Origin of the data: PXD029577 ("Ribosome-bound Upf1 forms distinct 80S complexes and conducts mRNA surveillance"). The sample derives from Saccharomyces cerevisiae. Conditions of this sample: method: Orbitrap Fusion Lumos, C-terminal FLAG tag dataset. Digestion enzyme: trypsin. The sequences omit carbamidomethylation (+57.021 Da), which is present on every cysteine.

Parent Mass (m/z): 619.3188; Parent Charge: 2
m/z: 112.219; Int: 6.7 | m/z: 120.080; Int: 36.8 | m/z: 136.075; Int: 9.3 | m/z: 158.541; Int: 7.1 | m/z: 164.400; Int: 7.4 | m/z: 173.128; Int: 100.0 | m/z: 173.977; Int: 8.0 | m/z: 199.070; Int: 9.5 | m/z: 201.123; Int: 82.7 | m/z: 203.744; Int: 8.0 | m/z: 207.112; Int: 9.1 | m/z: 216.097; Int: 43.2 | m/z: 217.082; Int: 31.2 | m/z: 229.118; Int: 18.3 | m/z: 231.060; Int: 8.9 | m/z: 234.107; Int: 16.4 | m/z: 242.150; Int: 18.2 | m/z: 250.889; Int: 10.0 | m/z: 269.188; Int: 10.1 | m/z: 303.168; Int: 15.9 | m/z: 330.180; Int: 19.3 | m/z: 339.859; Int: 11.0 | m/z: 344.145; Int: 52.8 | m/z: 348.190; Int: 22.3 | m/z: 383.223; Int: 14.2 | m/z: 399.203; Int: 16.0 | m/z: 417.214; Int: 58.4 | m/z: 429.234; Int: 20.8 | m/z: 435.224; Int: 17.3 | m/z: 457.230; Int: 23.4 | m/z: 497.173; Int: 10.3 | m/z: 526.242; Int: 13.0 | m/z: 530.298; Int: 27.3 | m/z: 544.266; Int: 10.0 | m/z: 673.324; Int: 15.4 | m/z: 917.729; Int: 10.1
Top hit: SLFSIIDDLQS
Assignment confidence: fairly confident
Modified residues: none | Calculated monoisotopic mass: 1236.6238 Da | Intensity explained: 75% | Bond coverage: 4 of 10 | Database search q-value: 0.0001 | Protein's organism: Saccharomyces cerevisiae | Measured neutral mass: 1236.623 Da | Residues whose order the peaks leave open: S1-L2, I5-L9, Q10-S11
Peak identities: 173.128 = a(2)+, 201.123 = b(2)+, 417.214 = b(4)-H2O+, 344.145 = int(IDD), 216.097 = y(2)-H2O+, 120.080 = imm(F), 217.082 = y(2)-NH3+, 530.298 = b(5)-H2O+, 457.230 = int(IIDD), 348.190 = b(3)+, 429.234 = int(SIID), 330.180 = b(3)-H2O+, 229.118 = int(ID), 242.150 = int(LQ), 435.224 = b(4)+, 234.107 = y(2)+, 231.060 = int(DD)